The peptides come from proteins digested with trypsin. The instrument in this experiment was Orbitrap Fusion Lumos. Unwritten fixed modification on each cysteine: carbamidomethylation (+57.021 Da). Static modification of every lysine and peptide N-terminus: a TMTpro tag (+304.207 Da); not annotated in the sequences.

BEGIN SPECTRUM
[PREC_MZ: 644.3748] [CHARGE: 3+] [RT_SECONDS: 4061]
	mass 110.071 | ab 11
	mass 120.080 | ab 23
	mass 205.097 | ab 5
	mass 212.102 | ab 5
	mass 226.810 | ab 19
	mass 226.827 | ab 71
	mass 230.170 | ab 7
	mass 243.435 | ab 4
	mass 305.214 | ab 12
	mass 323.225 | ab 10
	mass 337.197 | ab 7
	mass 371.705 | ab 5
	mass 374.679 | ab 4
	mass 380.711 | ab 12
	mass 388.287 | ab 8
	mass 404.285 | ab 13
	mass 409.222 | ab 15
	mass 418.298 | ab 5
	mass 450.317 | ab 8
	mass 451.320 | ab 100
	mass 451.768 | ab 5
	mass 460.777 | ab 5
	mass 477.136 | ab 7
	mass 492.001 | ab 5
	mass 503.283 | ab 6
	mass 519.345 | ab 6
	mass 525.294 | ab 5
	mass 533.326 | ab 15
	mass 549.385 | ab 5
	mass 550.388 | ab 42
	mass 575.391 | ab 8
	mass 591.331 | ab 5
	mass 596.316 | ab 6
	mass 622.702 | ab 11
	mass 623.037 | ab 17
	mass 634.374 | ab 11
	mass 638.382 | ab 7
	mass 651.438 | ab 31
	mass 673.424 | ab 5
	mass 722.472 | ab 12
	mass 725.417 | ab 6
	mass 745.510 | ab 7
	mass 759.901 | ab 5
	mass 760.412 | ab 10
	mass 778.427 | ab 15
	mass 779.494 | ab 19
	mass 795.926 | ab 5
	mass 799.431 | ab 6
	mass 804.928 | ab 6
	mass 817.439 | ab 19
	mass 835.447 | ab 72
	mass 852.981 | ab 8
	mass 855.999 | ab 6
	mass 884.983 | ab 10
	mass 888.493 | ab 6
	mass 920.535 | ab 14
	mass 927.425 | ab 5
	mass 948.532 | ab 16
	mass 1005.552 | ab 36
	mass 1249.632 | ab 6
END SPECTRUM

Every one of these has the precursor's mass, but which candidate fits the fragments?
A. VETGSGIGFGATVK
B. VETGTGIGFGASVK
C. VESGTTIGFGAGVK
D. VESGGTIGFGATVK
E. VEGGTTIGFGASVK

The answer is VETGSGIGFGATVK, option A. In terms of matched b and y ions, the counts are 12 for A, 5 for B, 5 for C, 10 for D and 4 for E.

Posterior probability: 99%
Annotated peaks: y1+ = 451.32, b6+ = 835.45, y2+ = 550.39, b8+ = 1005.55, y3+ = 651.44, imm. F = 120.08, y5+ = 779.49, b6-H2O+ = 817.44, b7+ = 948.53, b2+ = 533.33, b5+ = 778.43, a7+ = 920.54, b1+ = 404.29, tag ion = 305.21, y4+ = 722.47, b3+ = 634.37, b5-H2O+ = 760.41, int GF = 205.10